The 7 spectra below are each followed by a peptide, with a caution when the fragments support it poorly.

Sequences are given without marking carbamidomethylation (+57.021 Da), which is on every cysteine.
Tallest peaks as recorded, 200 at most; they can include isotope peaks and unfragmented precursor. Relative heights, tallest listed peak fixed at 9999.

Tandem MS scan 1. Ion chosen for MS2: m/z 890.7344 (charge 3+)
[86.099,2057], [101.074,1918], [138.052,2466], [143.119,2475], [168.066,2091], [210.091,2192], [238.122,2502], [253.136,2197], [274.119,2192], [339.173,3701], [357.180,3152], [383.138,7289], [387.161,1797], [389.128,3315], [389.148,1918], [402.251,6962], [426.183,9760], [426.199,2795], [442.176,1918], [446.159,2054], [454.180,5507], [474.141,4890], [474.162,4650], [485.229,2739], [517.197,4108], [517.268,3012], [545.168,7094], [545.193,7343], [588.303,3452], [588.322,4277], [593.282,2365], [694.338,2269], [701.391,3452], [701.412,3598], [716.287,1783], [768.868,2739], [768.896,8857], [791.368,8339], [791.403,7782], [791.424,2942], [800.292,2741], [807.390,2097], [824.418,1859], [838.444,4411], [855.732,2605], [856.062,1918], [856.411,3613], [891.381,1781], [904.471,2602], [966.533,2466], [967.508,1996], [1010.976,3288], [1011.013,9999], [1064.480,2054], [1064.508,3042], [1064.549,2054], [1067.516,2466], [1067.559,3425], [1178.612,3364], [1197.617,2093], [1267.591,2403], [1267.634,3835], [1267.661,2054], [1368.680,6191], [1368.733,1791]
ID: no peptide assigned

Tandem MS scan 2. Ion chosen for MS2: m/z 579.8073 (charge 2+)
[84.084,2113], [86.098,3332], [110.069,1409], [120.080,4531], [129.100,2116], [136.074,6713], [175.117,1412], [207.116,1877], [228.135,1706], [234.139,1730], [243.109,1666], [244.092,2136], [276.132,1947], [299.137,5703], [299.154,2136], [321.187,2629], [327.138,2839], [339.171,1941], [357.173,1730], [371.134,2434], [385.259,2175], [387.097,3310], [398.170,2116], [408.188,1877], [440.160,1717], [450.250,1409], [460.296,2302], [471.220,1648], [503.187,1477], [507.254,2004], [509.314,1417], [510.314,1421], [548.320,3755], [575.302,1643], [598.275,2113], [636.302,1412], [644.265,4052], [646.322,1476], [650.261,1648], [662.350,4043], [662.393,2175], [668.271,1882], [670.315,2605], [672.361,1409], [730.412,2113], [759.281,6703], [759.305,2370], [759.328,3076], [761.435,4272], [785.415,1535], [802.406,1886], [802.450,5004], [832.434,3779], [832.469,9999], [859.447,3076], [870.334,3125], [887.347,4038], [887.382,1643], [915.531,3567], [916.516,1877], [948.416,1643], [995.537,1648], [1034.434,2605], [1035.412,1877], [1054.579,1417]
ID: NEINIDTLAR (moderate, 65%)
Ions assigned:
86.10	immonium L/I
175.12	y1
244.09	b2
339.17	b3-H2O
357.17	b3
460.30	y4
471.22	b4
785.42	y7-NH3
802.45	y7
915.53	y8

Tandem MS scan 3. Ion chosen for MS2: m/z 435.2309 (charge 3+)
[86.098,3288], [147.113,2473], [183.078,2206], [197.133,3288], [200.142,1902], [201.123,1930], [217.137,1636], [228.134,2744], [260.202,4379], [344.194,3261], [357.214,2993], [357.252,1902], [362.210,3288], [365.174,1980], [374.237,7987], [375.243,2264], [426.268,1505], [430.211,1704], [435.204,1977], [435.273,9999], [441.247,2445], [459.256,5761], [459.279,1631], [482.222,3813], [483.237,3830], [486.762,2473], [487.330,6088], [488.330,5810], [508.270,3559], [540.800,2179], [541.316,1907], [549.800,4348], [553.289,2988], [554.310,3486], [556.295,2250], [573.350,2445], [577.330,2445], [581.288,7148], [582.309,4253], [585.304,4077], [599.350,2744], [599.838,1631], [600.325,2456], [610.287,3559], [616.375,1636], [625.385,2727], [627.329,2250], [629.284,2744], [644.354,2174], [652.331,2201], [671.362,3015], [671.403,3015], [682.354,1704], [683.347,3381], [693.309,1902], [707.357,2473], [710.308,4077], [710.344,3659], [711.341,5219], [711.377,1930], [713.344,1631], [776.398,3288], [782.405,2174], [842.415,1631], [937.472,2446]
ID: not identified

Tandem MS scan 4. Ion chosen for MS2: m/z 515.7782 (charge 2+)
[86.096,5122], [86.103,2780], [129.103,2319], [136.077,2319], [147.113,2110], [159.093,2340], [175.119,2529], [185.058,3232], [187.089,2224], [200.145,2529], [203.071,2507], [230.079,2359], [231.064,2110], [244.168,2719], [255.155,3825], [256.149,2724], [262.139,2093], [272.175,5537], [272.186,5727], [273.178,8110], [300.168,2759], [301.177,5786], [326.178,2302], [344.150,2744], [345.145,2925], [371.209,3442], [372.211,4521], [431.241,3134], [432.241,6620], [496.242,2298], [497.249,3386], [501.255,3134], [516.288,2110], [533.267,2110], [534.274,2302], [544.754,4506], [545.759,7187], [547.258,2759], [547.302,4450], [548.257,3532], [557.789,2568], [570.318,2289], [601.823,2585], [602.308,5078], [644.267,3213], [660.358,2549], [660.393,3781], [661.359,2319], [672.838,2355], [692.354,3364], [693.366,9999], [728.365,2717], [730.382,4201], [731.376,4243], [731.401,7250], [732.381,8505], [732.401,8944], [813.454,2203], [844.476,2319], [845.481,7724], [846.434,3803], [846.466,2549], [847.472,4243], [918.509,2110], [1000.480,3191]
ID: WLRNWQK (low, 55%)
Ions assigned:
86.10	immonium L/I
129.10	y1-H2O
147.11	y1
159.09	immonium W
272.18	a2
300.17	b2
570.32	b4
731.40	y5
844.48	y6

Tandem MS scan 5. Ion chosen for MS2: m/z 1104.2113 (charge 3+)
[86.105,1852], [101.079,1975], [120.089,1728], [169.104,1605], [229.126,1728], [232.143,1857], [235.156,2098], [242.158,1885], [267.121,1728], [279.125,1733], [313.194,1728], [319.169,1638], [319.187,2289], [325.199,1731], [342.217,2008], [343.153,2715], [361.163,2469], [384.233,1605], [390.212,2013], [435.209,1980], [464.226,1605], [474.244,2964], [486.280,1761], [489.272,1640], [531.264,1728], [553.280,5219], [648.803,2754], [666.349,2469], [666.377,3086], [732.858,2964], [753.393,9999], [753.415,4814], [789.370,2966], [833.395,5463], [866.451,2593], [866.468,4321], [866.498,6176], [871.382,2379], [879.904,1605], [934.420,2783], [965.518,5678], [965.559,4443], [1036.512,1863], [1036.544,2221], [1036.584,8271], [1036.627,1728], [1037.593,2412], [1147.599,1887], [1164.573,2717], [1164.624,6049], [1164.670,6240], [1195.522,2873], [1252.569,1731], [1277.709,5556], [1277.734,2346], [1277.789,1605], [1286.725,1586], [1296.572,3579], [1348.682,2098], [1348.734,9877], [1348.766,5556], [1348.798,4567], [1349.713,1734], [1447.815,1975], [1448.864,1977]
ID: not identified

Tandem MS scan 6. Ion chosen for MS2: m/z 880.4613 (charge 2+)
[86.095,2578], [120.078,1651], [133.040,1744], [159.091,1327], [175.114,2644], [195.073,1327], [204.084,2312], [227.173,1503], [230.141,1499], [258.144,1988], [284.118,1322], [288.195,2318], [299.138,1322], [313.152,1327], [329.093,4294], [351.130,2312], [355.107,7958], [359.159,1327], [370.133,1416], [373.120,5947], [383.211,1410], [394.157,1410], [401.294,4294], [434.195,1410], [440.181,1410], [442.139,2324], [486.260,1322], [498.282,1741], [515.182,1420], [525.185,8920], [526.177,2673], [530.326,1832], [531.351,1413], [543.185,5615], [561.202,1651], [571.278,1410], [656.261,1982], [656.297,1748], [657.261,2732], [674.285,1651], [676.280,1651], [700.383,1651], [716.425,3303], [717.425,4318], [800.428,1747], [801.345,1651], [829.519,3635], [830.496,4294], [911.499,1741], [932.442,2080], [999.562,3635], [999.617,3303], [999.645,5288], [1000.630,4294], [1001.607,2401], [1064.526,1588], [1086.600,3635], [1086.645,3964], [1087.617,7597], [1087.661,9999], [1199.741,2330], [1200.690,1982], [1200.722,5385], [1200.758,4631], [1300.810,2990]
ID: (-17.03)-QTCSTLSGLLWELIR (high, 90%)
PTMs: cyclisation to pyroglutamate on the N-terminus | Calculated monoisotopic mass: 1758.8975 Da | Explained intensity: 30%
Ions assigned:
86.10	immonium L/I
159.09	immonium W
195.07	b2-H2O
258.14	LSG internal
355.11	b3-H2O
373.12	b3
401.29	y3
442.14	b4-H2O
530.33	y4
543.19	b5-H2O
561.20	b5
656.26	b6-H2O
657.26	b6-NH3
674.29	b6
716.43	y5
999.62	y8
1086.65	y9
1199.74	y10

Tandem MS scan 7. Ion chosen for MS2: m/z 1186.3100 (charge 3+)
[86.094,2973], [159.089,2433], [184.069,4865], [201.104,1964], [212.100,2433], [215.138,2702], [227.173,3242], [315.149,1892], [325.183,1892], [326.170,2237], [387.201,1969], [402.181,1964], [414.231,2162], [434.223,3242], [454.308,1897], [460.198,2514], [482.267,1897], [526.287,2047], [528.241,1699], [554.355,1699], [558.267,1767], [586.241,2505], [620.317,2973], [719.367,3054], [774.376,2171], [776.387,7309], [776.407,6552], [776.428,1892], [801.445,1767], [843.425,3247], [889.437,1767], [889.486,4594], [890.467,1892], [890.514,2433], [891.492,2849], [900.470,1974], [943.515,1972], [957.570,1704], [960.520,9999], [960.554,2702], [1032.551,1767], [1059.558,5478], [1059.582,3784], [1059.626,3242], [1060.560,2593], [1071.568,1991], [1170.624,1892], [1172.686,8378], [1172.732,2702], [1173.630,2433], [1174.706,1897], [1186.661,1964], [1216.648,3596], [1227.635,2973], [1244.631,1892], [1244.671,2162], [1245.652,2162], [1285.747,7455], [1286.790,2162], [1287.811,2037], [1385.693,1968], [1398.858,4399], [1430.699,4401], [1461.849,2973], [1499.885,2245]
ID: QTSESTNQRVLWWSILQTLILVAIGVWQMR (high, 90%)
PTMs: none | Calculated monoisotopic mass: 3555.9024 Da | Explained intensity: 38%
Ions assigned:
86.09	immonium L/I
212.10	b2-H2O
434.22	y3
460.20	WWS internal
719.37	y5
776.39	y6
843.43	b14-H2O^2+
889.49	y7
960.52	y8
1059.58	y9
1172.69	y10
1244.63	b11
1285.75	y11
1398.86	y12
1430.70	b12
1499.89	y13

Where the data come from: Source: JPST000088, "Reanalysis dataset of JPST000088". Material from Homo sapiens was analysed. Peptides were generated by digestion with trypsin. Instrument | TripleTOF 5600.